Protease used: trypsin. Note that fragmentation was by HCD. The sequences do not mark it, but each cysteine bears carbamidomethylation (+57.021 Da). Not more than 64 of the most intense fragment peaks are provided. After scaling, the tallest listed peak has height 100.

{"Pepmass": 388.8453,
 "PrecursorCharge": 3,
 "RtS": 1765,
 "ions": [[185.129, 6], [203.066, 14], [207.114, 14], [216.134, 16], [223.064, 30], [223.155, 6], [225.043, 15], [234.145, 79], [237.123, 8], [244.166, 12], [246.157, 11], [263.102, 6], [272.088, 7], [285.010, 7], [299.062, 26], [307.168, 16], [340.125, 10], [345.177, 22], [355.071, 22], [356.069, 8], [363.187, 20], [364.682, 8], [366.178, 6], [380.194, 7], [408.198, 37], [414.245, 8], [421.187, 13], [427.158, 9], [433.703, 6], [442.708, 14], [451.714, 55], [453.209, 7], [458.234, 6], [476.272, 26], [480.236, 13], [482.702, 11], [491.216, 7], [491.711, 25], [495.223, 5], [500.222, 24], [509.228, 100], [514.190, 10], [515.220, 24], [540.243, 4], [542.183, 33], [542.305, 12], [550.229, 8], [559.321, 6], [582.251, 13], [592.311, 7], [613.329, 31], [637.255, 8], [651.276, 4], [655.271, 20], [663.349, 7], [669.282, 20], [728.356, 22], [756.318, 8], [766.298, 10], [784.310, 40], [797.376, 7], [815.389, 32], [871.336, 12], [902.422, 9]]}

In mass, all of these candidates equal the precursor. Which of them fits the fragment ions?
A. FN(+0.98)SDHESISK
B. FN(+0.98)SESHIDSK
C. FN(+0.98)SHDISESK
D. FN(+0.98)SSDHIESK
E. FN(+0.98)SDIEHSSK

Candidate D, FN(+0.98)SSDHIESK.

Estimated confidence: almost certain
Annotated peaks:
234.145,y2
363.187,y3
476.272,y4
613.329,y5
307.168,y5^2+
728.356,y6
364.682,y6^2+
815.389,y7
408.198,y7^2+
902.422,y8
451.714,y8^2+
509.228,y9^2+
263.102,b2
216.134,y2-18
345.177,y3-18
797.376,y7-18
442.708,y8-18^2+
500.222,y9-18^2+
203.066,internal-N(+0.98)S
340.125,internal-SDH
366.178,internal-DHI
380.194,internal-HIE
427.158,internal-SSDH
453.209,internal-SDHI
495.223,internal-DHIE